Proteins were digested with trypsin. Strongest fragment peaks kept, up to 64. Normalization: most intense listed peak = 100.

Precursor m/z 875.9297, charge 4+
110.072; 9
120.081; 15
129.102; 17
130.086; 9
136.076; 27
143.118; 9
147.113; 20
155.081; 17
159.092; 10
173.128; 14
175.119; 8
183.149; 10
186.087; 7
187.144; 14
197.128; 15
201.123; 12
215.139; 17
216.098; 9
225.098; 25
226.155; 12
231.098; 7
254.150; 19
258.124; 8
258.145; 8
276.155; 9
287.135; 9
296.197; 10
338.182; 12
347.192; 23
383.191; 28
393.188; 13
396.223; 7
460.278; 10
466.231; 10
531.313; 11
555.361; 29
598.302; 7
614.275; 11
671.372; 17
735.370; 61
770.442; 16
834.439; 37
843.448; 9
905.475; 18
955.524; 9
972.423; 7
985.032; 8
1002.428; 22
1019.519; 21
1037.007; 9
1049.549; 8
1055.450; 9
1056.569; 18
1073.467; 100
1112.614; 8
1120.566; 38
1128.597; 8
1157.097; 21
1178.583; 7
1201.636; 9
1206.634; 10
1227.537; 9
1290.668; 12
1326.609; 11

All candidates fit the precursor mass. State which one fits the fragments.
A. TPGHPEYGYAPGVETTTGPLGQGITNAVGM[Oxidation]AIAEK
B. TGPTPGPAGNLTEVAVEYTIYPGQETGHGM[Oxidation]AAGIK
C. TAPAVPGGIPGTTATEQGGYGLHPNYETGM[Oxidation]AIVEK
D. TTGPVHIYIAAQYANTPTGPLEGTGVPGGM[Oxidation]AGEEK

A, sequence TPGHPEYGYAPGVETTTGPLGQGITNAVGM[Oxidation]AIAEK.

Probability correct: 0.99
Peak labels: immonium H 110.072, y1-H2O 129.102, y1-NH3 130.086, immonium Y 136.076, y1 147.113, internal-PG 155.081, internal-GQ 186.087, internal-IT-CO 187.144, internal-IT-H2O 197.128, internal-IT 215.139, internal-TN 216.098, internal-ET 231.098, internal-PGV 254.150, y2-H2O 258.145, y2 276.155, internal-TNA 287.135, y3 347.192, internal-PGVE 383.191, b4 393.188, internal-PLGQ 396.223, y4 460.278, y5 531.313, b12++ 614.275, y7-CH4SO 671.372, y7 735.370, y8-CH4SO 770.442, y8 834.439, y17++ 843.448, y9 905.475, y10-CH4SO 955.524, b9 1002.428, y10 1019.519, b10-H2O 1055.450, y11-CH4SO 1056.569, b10 1073.467, y11 1120.566, y24-H2O++ 1157.097, b12 1227.537, y13 1290.668, b13 1326.609